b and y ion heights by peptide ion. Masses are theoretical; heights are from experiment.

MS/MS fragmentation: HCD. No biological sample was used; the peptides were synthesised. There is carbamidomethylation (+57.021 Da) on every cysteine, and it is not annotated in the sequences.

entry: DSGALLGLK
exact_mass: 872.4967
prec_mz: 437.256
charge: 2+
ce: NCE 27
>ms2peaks
147.113;9 "y1"
203.066;28 "b2"
260.088;10 "b3"
260.197;4 "y2"
272.197;1 "y5++"
317.218;26 "y3"
331.125;8 "b4"
379.742;5 "y8++"
430.302;27 "y4"
444.209;3 "b5"
543.386;36 "y5"
614.424;22 "y6"
671.445;100 "y7"
758.477;5 "y8"
//

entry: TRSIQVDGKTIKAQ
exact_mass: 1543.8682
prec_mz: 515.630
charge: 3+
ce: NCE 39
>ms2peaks
147.076;89 "y1"
218.114;36 "y2"
229.640;2 "b4++"
230.150;2 "y4++"
258.156;17 "b2"
293.669;17 "b5++"
344.721;4 "y6++"
345.188;33 "b3"
346.208;82 "y3"
373.232;9 "y7++"
430.745;4 "y8++"
458.272;100 "b4"
459.293;36 "y4"
543.799;18 "b10++"
544.309;8 "y10++"
560.340;42 "y5"
586.331;100 "b5"
600.851;1 "y11++"
664.388;2 "b12++"
685.399;15 "b6"
688.435;3 "y6"
699.907;2 "b13++"
745.457;7 "y7"
800.426;54 "b7"
857.448;16 "b8"
860.484;7 "y8"
985.543;7 "b9"
1086.590;2 "b10"
1199.674;1 "b11"
//

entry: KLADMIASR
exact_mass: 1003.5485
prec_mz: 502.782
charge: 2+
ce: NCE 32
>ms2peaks
175.119;9 "y1"
242.186;8 "b2"
262.151;2 "y2"
313.223;4 "b3"
333.188;8 "y3"
428.250;5 "b4"
446.272;9 "y4"
559.291;2 "b5"
577.313;33 "y5"
672.375;1 "b6"
692.340;23 "y6"
763.377;100 "y7"
876.461;57 "y8"
//

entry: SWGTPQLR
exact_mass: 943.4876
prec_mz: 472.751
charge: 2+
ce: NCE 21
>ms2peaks
274.119;46 "b2"
331.140;4 "b3"
429.235;4 "y7++"
432.188;8 "b4"
513.314;32 "y4"
614.362;6 "y5"
671.383;100 "y6"
//

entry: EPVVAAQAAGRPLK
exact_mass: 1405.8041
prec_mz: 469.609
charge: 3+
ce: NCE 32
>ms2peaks
147.113;12 "y1"
227.103;2 "b2"
285.690;1 "y5++"
321.208;4 "y6++"
356.727;6 "y7++"
357.250;9 "y3"
420.756;20 "y8++"
456.275;44 "y9++"
491.793;82 "y10++"
496.277;2 "b5"
541.327;45 "y11++"
567.314;2 "b6"
570.372;40 "y5"
590.862;18 "y12++"
641.409;65 "y6"
712.446;100 "y7"
840.505;19 "y8"
911.542;11 "y9"
982.579;11 "y10"
//

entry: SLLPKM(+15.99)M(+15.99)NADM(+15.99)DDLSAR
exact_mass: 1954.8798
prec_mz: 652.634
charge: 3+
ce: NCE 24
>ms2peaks
201.123;40 "b2"
314.207;19 "b3"
333.188;2 "y3"
412.184;1 "y7++"
446.272;3 "y4"
469.698;3 "y8++"
474.238;2 "b8++"
505.216;2 "y9++"
509.757;5 "b9++"
561.299;3 "y5"
567.270;2 "b10++"
676.326;5 "y6"
773.321;3 "y13++"
821.847;100 "y14++"
823.361;19 "y7"
878.389;22 "y15++"
938.388;10 "y8"
947.469;2 "b8"
1009.425;2 "y9"
1018.506;2 "b9"
//

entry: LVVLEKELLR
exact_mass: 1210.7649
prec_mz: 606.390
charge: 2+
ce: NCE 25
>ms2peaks
175.119;9 "y1"
213.160;40 "b2"
288.203;3 "y2"
312.228;23 "b3"
394.237;2 "y6++"
401.287;7 "y3"
425.312;6 "b4"
450.779;17 "y7++"
500.314;100 "y8++"
530.330;13 "y4"
549.848;16 "y9++"
554.355;7 "b5"
658.425;21 "y5"
682.450;1 "b6"
787.467;30 "y6"
811.492;4 "b7"
900.551;32 "y7"
924.576;2 "b8"
999.620;32 "y8"
1037.661;4 "b9"
//

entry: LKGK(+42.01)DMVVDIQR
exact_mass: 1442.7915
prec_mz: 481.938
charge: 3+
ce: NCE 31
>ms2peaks
175.119;12 "y1"
242.186;3 "b2"
292.674;10 "b5++"
303.178;12 "y2"
315.682;4 "y5++"
358.194;5 "b6++"
407.728;2 "b7++"
416.262;47 "y3"
469.313;4 "b4"
531.289;100 "y4"
584.340;29 "b5"
630.357;99 "y5"
715.381;42 "b6"
729.425;12 "y6"
814.449;29 "b7"
975.493;1 "y8"
1028.544;2 "b9"
//

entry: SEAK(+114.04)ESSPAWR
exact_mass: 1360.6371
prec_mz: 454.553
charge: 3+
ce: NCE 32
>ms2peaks
175.119;12 "y1"
217.082;32 "b2"
265.148;47 "y4++"
288.119;4 "b3"
308.664;2 "y5++"
361.198;16 "y2"
432.235;33 "y3"
529.288;100 "y4"
537.770;3 "y8++"
573.289;3 "y9++"
616.320;17 "y5"
659.299;3 "b5"
703.352;24 "y6"
746.332;2 "b6"
832.395;24 "y7"
//